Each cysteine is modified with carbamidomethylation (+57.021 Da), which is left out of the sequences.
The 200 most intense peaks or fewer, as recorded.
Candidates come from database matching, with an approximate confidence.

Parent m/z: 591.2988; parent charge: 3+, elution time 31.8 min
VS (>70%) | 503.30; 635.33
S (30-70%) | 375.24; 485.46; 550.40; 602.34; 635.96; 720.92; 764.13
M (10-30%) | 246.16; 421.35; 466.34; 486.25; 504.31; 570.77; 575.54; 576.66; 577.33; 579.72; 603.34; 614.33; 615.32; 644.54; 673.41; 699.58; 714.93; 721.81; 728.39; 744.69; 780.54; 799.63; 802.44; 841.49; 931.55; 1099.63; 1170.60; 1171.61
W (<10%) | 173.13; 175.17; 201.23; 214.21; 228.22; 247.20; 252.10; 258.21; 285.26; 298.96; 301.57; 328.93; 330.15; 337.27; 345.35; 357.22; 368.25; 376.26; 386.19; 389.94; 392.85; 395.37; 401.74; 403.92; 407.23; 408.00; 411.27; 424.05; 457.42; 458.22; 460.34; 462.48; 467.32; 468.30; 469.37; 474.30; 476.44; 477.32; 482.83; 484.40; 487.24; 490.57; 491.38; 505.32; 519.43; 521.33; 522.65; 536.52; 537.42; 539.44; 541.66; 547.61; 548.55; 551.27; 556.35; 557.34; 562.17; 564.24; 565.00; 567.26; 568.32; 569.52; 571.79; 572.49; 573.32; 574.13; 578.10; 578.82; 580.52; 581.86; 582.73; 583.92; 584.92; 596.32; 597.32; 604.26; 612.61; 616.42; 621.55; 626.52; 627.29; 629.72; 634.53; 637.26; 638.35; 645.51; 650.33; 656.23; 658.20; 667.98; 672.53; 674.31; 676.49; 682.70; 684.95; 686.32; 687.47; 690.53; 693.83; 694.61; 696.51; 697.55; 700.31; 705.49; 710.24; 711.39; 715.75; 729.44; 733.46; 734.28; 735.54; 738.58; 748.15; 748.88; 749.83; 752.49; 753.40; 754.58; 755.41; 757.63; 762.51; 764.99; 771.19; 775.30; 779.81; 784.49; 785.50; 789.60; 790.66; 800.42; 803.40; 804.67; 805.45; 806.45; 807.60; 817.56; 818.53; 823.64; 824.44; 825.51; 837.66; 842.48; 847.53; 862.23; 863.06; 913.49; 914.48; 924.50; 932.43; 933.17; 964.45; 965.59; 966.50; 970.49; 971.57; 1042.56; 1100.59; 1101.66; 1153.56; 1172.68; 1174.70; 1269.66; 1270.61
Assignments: {"175.17": "y1 +R", "246.16": "y2 +A", "375.24": "y3 +E", "503.30": "y4 +Q", "602.34": "y5 +V", "673.41": "y6 +A", "802.44": "y7 +E", "931.55": "y8 +E", "466.34": "y8²⁺", "579.72": "y10²⁺ +NI", "644.54": "y11²⁺ +E", "744.69": "y13²⁺ +TV", "214.21": "b2 +VN", "285.26": "b3 +A", "386.19": "b4 +T", "614.33": "b6 +VE", "728.39": "b7 +N", "841.49": "b8 +I", "421.35": "b8²⁺", "970.49": "b9 +E", "1099.63": "b10 +E", "550.40": "b10²⁺", "1170.60": "b11 +A", "635.33": "b12²⁺ +V", "699.58": "b13²⁺ +Q", "764.13": "b14²⁺ +E", "799.63": "b15²⁺ +A", "596.32": "b6-H2O", "626.52": "b12-H2O²⁺", "485.46": "b5 or b9²⁺", "376.26": "y3 M+1", "504.31": "y4 M+1", "603.34": "y5 M+1", "674.31": "y6 M+1", "729.44": "b7 M+1", "803.40": "y7 M+1", "842.48": "b8 M+1", "932.43": "y8 M+1", "971.57": "b9 M+1", "1100.59": "b10 M+1", "1171.61": "b11 M+1"}
Top hit: VNATVENIEEAVQEAR, 99%
Chemical formula: C73H122N22O29
Monoisotopic mass: 1770.8748 Da
Precursor error: -0.1 ppm
Explained intensity: 50%
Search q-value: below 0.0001
Source protein: Uncharacterized protein (B2M23_13120, A0AAC9W404)

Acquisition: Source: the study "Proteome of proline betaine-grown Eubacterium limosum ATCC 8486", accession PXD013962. Species of origin: Eubacterium limosum. The proteins were cleaved with trypsin. Run on Orbitrap Fusion. Fragment tolerance: 0.5 m/z.